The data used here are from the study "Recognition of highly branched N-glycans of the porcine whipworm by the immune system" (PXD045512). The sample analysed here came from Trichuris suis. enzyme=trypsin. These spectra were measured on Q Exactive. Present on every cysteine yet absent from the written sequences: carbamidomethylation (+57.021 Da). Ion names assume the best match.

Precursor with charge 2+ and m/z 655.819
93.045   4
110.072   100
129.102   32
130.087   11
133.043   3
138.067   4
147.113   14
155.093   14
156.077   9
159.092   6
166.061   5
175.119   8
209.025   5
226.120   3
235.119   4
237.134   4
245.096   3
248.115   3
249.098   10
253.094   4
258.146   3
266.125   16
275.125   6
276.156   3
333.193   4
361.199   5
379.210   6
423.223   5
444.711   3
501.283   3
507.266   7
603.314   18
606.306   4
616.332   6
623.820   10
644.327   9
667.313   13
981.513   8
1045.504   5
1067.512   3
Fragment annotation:
110.072 H immonium
129.102 y1-H2O
603.314 y5-CH4SO
266.125 b2
147.113 y1
667.313 y5
130.087 y1-NH3
623.820 parent-CH4SO 2+
249.098 b2-NH3
644.327 b5
981.513 y8-CH4SO
507.266 b4
379.210 b3
616.332 a5
423.223 y3
361.199 b3-H2O
235.119 internal HP
248.115 b2-H2O
258.146 y2-H2O
245.096 internal PM[Oxidation]
276.156 y2
444.711 b7 2+
Best hit: HQIQHPM[Oxidation]FEK - confident, 99%
Mods: oxidation on M7
Cleavages seen: 7 of 9
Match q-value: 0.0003